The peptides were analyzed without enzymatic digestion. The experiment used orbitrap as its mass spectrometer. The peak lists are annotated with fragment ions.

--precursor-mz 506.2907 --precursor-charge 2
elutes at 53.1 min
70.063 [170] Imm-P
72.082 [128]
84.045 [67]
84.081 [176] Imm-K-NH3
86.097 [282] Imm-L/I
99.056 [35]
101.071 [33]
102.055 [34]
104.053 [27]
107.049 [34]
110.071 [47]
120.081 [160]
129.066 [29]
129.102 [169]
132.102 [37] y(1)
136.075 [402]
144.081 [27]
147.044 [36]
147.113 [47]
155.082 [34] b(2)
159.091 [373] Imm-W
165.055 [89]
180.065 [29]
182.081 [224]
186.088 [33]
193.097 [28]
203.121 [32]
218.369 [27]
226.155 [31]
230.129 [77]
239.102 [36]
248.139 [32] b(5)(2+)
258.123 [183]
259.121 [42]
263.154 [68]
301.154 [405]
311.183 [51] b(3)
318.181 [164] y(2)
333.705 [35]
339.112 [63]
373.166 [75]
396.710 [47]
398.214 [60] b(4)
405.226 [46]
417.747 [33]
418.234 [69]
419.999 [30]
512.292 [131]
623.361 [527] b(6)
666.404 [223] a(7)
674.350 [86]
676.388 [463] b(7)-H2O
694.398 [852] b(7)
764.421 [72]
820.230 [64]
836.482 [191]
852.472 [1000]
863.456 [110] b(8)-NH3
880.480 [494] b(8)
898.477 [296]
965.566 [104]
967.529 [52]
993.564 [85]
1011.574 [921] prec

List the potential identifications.
1) GPRSPKAWL - very high

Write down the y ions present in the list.
y1 and y2.

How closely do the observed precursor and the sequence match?
A theoretical m/z of 506.2904 puts the error at +0.7 ppm.